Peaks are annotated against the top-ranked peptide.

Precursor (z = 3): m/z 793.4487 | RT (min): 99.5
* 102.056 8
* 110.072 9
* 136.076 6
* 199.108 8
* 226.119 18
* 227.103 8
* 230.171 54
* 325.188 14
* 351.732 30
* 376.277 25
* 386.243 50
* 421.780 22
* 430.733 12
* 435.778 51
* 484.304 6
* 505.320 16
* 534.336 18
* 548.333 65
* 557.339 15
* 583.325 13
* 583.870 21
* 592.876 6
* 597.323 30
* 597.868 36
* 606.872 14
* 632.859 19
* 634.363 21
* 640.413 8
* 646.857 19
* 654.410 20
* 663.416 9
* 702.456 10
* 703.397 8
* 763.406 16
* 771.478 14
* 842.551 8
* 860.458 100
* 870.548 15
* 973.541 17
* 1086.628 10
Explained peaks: 376.277 (y1) | 505.320 (y2) | 634.363 (y3) | 763.406 (y4) | 860.458 (y5) | 430.733 (y5++) | 973.541 (y6) | 1086.628 (y7) | 702.456 (b2) | 351.732 (b2++) | 597.323 (b6++) | 646.857 (b7++) | 703.397 (b8++) | 771.478 (b3-H3PO4) | 386.243 (b3-H3PO4++) | 870.548 (b4-H3PO4) | 435.778 (b4-H3PO4++) | 484.304 (b5-H3PO4++) | 548.333 (b6-H3PO4++) | 597.868 (b7-H3PO4++) | 654.410 (b8-H3PO4++) | 199.108 (internal PE-CO) | 226.119 (internal PQ) | 227.103 (internal PE) | 325.188 (internal VPQ) | 102.056 (Imm-E) | 230.171 (whole tag)
Putative peptide: [TMT6plex]-K[TMT6plex]DS[Phospho]VPQVLLPEEEK[TMT6plex]
Confidence: 0.99
Formula: C95[13C]12H180N20[15N]3O34P
Calculated monoisotopic mass: 2377.3114 Da
Explained intensity: 80%
From protein: Rho guanine nucleotide exchange factor 6 (Arhgef6, Q8K4I3)
Species: Mus musculus
Order taken from the database: K1-D2, S3-Q6

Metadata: The specimen is from Mus musculus. Sample details: method: TMT labelled, phosphopeptide enrichment, LC-MS/MS. The enzyme used for digestion was trypsin. The method of fragmentation was HCD.